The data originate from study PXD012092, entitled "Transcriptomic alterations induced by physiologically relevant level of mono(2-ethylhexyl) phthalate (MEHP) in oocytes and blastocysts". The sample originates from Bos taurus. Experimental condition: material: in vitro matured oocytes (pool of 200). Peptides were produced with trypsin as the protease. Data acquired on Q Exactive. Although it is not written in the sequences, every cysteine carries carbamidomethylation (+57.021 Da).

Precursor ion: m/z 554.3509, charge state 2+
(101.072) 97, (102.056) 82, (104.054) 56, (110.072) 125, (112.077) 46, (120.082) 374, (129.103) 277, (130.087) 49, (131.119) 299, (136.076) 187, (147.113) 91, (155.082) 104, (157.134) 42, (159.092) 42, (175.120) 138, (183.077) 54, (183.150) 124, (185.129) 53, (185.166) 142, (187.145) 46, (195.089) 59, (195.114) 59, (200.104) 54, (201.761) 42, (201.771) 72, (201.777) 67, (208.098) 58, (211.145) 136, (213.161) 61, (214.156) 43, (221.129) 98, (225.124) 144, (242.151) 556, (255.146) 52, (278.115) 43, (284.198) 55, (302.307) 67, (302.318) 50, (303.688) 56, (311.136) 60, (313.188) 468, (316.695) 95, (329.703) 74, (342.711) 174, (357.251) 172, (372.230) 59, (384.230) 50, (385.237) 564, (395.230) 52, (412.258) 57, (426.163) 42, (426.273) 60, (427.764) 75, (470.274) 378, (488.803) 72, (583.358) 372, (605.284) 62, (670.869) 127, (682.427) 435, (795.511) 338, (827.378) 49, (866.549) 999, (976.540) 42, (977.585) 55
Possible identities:
1. LQALVLPTPR (almost certain, 99%)
Modifications: none; Chemical formula: C51H90N14O13; Calculated monoisotopic mass: 1106.6812 Da; Precursor error: +5.5 ppm; Explained intensity: 54%; From protein: DNA ligase (LIG1, A0A3S5ZPU0); Residues: 961-970; Order not shown by the fragments: L1-Q2, P7-P9
Explained peaks: 101.072 [imm. Q] | 157.134 [int(AL-CO)] | 175.120 [y1] | 183.150 [int(LP-CO)] | 185.129 [int(AL)] | 185.166 [int(LV-CO)] | 200.104 [int(QA)] | 211.145 [int(LP)] | 213.161 [int(LV)] | 214.156 [a2] | 225.124 [b2-NH3] | 242.151 [b2] | 255.146 [y2-NH3] | 284.198 [int(ALV)] | 313.188 [b3] | 412.258 [int(QALV)] | 426.273 [b4] | 470.274 [y4] | 488.803 [y9-H2O++] | 583.358 [y5] | 682.427 [y6] | 795.511 [y7] | 866.549 [y8] | 977.585 [y9-NH3]